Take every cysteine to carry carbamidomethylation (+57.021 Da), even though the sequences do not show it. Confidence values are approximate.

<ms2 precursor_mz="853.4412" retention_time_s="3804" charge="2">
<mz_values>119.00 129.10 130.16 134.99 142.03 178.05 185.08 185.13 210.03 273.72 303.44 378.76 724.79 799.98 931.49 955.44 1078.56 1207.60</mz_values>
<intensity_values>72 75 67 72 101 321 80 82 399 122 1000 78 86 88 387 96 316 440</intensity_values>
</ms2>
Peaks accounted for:
  1207.60 y10
  931.49 y8
  1078.56 y9
  185.13 b2
Shortlist:
* LANSIEFGDEILTQR, strong
Monoisotopic mass: 1704.8683 Da
Precursor error: -0.2 ppm
Backbone bonds with an ion: 4 of 14
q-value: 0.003
Source protein: Exonuclease domain-containing protein (Dvir\GJ13378, B4LIB4)
Location: 555-569
Residues the ladder does not order: L1-A2, N3-I5, G8-R15

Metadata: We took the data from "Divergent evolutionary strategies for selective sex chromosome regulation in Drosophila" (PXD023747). Source organism: Drosophila virilis. Proteins were subjected to digestion with trypsin. Fragment spectra were generated by HCD and measured on Q Exactive HF.